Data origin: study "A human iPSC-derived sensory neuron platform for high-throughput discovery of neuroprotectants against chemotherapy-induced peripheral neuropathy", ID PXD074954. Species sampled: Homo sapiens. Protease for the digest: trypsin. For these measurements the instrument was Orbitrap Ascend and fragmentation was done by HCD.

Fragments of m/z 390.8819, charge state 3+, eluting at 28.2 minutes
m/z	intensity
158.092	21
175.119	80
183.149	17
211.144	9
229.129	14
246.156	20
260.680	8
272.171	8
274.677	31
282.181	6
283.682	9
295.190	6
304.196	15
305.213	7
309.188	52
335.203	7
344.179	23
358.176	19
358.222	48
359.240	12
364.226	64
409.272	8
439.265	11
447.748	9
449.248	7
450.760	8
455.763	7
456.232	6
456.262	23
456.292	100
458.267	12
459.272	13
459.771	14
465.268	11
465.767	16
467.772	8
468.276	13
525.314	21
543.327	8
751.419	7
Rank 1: (+304.21)-SRS(+79.97)PLAR (prob. 95%)
Modifications: a TMTpro tag on the N-terminus and phosphorylation on S3; Elemental formula: C40[13C]7H85N14[15N]2O16P; Error: -0.3 ppm; Bonds covered: 5 of 6; Species: Homo sapiens; Neutral mass: 1169.624 Da; Stretches of unproven order: S1-R2
Identified fragments: 158.092: y1-NH3; 175.119: y1; 183.149: internal-PL-CO; 211.144: internal-PL; 229.129: y2-NH3; 246.156: y2; 274.677: b2^2; 282.181: internal-PLA; 305.213: cleaved tag; 309.188: b3-H3PO4^2; 358.176: b3^2; 358.222: precursor-H3PO4^3; 359.240: y3; 439.265: y4-NH3; 456.292: y4; 525.314: y5-H3PO4